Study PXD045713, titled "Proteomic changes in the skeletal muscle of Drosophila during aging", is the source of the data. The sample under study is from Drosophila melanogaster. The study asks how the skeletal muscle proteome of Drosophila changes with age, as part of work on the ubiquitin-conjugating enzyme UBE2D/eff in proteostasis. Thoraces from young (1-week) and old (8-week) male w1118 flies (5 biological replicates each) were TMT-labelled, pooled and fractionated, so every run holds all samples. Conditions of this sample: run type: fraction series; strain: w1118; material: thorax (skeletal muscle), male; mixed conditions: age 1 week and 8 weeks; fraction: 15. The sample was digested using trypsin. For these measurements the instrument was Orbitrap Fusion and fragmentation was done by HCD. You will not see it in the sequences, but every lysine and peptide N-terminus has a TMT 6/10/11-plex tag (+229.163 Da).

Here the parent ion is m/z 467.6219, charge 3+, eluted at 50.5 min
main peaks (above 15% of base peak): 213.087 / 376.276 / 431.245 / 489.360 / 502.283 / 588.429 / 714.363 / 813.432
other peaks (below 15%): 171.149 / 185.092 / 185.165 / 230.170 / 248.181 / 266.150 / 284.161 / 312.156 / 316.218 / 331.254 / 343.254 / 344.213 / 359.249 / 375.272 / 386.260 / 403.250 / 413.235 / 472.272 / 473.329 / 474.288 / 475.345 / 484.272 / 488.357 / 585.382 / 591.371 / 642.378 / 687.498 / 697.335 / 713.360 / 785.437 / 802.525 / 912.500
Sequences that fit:
  NSAPDVVIK (99%)
Theoretical neutral mass: 1399.8441 Da
Explained intensity: 93%
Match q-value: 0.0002
Source protein: Terribly reduced optic lobes, isoform BD (trol, A0ACD4DAU3)
Precursor neutral mass: 1399.844 Da
Order not shown by the fragments: none
Peak assignments: [(185.092, "int. PD-CO"), (213.087, "int. PD"), (230.170, "intact tag"), (312.156, "int. PDV"), (316.218, "a(1)"), (344.213, "b(1)"), (359.249, "y(1)-NH3"), (376.276, "y(1)"), (403.250, "a(2)"), (413.235, "b(2)-H2O"), (431.245, "b(2)"), (474.288, "a(3)"), (484.272, "b(3)-H2O"), (489.360, "y(2)"), (502.283, "b(3)"), (588.429, "y(3)"), (687.498, "y(4)"), (697.335, "b(5)-NH3"), (714.363, "b(5)"), (785.437, "a(6)"), (802.525, "y(5)"), (813.432, "b(6)"), (912.500, "b(7)")]